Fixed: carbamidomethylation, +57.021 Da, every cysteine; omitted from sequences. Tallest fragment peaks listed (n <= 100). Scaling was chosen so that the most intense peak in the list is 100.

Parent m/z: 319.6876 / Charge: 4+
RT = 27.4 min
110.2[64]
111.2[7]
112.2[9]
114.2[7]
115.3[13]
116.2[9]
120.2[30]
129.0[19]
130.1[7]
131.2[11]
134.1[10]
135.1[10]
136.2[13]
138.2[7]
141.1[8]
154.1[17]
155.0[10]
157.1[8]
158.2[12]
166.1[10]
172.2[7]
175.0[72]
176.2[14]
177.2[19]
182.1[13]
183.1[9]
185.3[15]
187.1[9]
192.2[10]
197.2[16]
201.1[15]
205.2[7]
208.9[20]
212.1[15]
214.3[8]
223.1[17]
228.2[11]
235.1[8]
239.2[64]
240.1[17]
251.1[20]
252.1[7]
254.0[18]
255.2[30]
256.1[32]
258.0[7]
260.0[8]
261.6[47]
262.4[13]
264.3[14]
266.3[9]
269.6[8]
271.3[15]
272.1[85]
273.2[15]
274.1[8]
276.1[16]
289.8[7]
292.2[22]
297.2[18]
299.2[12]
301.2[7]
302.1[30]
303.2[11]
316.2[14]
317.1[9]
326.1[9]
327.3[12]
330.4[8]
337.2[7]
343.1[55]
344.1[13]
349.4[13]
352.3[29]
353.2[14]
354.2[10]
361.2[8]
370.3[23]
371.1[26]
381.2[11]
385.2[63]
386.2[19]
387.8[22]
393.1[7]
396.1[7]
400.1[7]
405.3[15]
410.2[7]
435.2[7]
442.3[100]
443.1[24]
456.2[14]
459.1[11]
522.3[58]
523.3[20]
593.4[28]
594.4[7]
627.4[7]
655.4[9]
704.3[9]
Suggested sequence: VRADIQAHLPR 99%
Modified residues: none | Elemental formula: C55H94N20O15 | Monoisotopic mass: 1274.7208 Da | Mass error: +0.4 ppm | Explained intensity: 42% | Backbone bonds with an ion: 9 of 10 | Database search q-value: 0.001
Annotated peaks: y1 (175.0), y2 (272.1), y3 (385.2), y4 (522.3), y4²⁺ (261.6), y5 (593.4), y5²⁺ (297.2), y6²⁺ (361.2), b2 (256.1), b3 (327.3), b4 (442.3), y1-H2O (157.1), b2-NH3 (239.2), a2 (228.2), a3 (299.2), imm. H (110.2), y3+i (386.2), b4+i (443.1), y4+i (523.3), y5+i (594.4)

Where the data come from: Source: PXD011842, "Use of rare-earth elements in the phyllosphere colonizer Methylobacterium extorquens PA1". Sample organism: Methylorubrum extorquens PA1. The proteins had been digested by trypsin. Which instrument and fragmentation? Orbitrap Fusion and HCD. Fragment masses are of low resolution, good to about 0.5 m/z.